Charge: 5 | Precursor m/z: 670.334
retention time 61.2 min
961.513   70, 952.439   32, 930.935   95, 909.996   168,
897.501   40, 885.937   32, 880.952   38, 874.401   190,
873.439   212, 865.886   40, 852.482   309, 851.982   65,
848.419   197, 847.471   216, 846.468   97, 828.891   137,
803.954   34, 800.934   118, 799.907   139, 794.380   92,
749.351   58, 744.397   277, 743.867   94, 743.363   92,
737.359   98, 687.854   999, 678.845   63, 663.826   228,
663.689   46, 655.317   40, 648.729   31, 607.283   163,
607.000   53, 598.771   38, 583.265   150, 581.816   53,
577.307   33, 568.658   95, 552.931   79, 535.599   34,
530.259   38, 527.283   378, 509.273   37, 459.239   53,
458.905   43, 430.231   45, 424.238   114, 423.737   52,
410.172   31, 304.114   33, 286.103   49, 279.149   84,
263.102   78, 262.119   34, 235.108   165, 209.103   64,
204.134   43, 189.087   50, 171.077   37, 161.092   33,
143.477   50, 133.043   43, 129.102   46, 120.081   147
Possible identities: {"AHESVNKDFGQIFNC[+57.0215]LLPDAH[+57.0215]ASLVPPEGK": "very weak"}
Labelled peaks:
961.513   70 <unknown>, 952.439   32 <unknown>, 930.935   95 <b16(2+)>, 909.996   168 <unknown>,
897.501   40 <y9>, 885.937   32 <unknown>, 880.952   38 <y16(2+)>, 874.401   190 <b15(2+)>,
873.439   212 <unknown>, 865.886   40 <b15-NH3(2+)>, 852.482   309 <unknown>, 851.982   65 <unknown>,
848.419   197 <unknown>, 847.471   216 <unknown>, 846.468   97 <unknown>, 828.891   137 <unknown>,
803.954   34 <unknown>, 800.934   118 <y15(2+)>, 799.907   139 <unknown>, 794.380   92 <b14(2+)>,
749.351   58 <b7-NH3>, 744.397   277 <y14(2+)>, 743.867   94 <unknown>, 743.363   92 <unknown>,
737.359   98 <b13(2+)>, 687.854   999 <y13(2+)>, 678.845   63 <y13-H2O(2+)>, 663.826   228 <b12(2+)>,
663.689   46 <unknown>, 655.317   40 <b12-NH3(2+)>, 648.729   31 <unknown>, 607.283   163 <b11(2+)>,
607.000   53 <unknown>, 598.771   38 <b11-NH3(2+)>, 583.265   150 <b15(3+)>, 581.816   53 <y11(2+)>,
577.307   33 <unknown>, 568.658   95 <unknown>, 552.931   79 <unknown>, 535.599   34 <unknown>,
530.259   38 <unknown>, 527.283   378 <y5>, 509.273   37 <y5-H2O>, 459.239   53 <y13(3+) 13C>,
458.905   43 <y13(3+)>, 430.231   45 <y4>, 424.238   114 <unknown>, 423.737   52 <unknown>,
410.172   31 <unknown>, 304.114   33 <unknown>, 286.103   49 <unknown>, 279.149   84 <unknown>,
263.102   78 <int. DF>, 262.119   34 <int. FN>, 235.108   165 <int. DF-CO>, 209.103   64 <b2>,
204.134   43 <y2>, 189.087   50 <unknown>, 171.077   37 <unknown>, 161.092   33 <unknown>,
143.477   50 <unknown>, 133.043   43 <imm. C(cam)>, 129.102   46 <y1-H2O>, 120.081   147 <imm. F>

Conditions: Source species: Caenorhabditis elegans. Sample details: treatment: BS3 cross-linking; dose: 0.5 mM BS3; extract: in-gel trypsin digest of cross-linked bands. Protein digestion was performed with trypsin. Analysis was carried out on Orbitrap Ascend.